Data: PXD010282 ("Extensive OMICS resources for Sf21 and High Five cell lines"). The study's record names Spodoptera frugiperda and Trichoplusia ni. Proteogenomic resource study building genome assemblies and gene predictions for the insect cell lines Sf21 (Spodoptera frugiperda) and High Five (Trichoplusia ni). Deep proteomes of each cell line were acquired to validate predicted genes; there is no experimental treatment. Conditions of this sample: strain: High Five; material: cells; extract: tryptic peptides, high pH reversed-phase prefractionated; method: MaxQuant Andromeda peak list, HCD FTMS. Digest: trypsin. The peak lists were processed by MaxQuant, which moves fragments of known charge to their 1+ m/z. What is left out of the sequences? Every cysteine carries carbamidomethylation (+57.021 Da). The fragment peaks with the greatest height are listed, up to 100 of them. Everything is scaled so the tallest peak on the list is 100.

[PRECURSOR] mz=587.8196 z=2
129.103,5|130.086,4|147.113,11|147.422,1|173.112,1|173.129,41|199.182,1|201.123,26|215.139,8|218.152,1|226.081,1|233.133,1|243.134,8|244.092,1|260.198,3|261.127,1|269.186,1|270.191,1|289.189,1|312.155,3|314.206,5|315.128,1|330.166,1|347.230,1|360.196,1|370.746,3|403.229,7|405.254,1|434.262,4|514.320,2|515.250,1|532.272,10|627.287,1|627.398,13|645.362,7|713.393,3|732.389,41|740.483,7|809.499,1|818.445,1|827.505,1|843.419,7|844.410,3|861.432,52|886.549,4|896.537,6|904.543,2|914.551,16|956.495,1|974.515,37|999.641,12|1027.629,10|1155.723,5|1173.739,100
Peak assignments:
y1 +K 147.113
y2 +A 218.152
y3 +A 289.189
y4 +N 403.229
y5 +E 532.272
y6 +I 645.362
y7 +S 732.389
y8 +E 861.432
y9 +I 974.515
b2 +SL 201.123
b3 +I 314.206
y1-18 129.103
y1-17 130.086
y5-17 515.250
y8-18 843.419
y8-17 844.410
a2 173.129
internal IE-28 215.139
internal EN-18 226.081
internal IE 243.134
internal EN 244.092
internal IES-18 312.155
internal ENA 315.128
internal IES 330.166
Candidate: SLIESIENAAK (0.99)
Theoretical neutral mass: 1173.6241 Da | Precursor mass error: +0.5 ppm | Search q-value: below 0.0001 | Residues whose order the peaks leave open: S1-L2